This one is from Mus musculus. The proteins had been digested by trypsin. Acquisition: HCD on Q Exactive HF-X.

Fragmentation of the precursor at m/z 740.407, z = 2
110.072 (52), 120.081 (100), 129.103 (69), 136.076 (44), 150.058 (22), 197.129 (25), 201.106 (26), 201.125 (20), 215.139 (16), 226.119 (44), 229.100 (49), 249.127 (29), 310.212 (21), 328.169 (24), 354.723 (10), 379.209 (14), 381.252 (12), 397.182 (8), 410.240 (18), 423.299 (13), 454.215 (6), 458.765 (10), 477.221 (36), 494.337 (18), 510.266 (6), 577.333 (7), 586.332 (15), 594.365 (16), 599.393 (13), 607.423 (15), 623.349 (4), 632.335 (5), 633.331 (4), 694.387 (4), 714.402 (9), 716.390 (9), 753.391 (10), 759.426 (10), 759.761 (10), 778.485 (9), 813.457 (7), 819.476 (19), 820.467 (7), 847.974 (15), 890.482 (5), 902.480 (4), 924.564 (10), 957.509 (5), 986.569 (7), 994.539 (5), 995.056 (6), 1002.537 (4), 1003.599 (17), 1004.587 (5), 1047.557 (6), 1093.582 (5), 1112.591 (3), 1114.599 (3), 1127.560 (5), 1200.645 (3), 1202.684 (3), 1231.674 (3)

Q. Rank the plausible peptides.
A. LAPVLLGNPQPMVM (99%)

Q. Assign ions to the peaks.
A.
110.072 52 ?
120.081 100 ?
129.103 69 ?
136.076 44 ?
150.058 22 y1
197.129 25 ?
201.106 26 ?
201.125 20 ?
215.139 16 ?
226.119 44 ?
229.100 49 ?
249.127 29 y2
310.212 21 ?
328.169 24 ?
354.723 10 ?
379.209 14 ?
381.252 12 b4
397.182 8 ?
410.240 18 ?
423.299 13 ?
454.215 6 ?
458.765 10 ?
477.221 36 y4
494.337 18 b5
510.266 6 ?
577.333 7 ?
586.332 15 ?
594.365 16 ?
599.393 13 ?
607.423 15 b6
623.349 4 ?
632.335 5 ?
633.331 4 ?
694.387 4 ?
714.402 9 ?
716.390 9 ?
753.391 10 ?
759.426 10 ?
759.761 10 ?
778.485 9 b8
813.457 7 ?
819.476 19 ?
820.467 7 ?
847.974 15 ?
890.482 5 ?
902.480 4 ?
924.564 10 ?
957.509 5 ?
986.569 7 b10-NH3
994.539 5 ?
995.056 6 ?
1002.537 4 ?
1003.599 17 b10
1004.587 5 ?
1047.557 6 ?
1093.582 5 ?
1112.591 3 ?
1114.599 3 ?
1127.560 5 ?
1200.645 3 ?
1202.684 3 ?
1231.674 3 b12

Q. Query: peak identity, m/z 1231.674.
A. At m/z 1231.674: b12, corresponding to the first 12 residues (LAPVLLGNPQPM), charge 1+.

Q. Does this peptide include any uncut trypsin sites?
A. No missed cleavages.

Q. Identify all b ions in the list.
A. b4, b5, b6, b8, b10 and b12.